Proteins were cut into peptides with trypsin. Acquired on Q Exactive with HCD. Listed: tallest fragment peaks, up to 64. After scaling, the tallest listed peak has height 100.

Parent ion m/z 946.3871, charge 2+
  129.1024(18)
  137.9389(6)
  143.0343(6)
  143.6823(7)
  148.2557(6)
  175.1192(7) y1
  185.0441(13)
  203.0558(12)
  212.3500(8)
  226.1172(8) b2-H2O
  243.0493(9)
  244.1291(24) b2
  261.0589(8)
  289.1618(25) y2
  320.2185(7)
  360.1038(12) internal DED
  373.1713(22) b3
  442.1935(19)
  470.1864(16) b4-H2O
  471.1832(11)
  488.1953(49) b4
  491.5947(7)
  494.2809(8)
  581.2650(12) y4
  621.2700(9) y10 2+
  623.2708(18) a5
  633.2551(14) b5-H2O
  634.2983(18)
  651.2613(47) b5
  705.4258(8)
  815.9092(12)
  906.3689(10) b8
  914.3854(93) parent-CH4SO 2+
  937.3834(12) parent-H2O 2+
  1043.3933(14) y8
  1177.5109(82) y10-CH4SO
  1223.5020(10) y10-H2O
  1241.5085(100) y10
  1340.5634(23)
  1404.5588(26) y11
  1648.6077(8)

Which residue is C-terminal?
Residue: arginine (R).

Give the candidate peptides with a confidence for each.
- KDEDYPTGEM[+15.9949]EYENR | almost certain, 99%

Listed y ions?
y1, y2, y4, y8, y10 and y11.

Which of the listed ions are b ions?
b2, b3, b4, b5 and b8.

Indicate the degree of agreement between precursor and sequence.
theoretical_mz=946.3862; error=+1.0 ppm.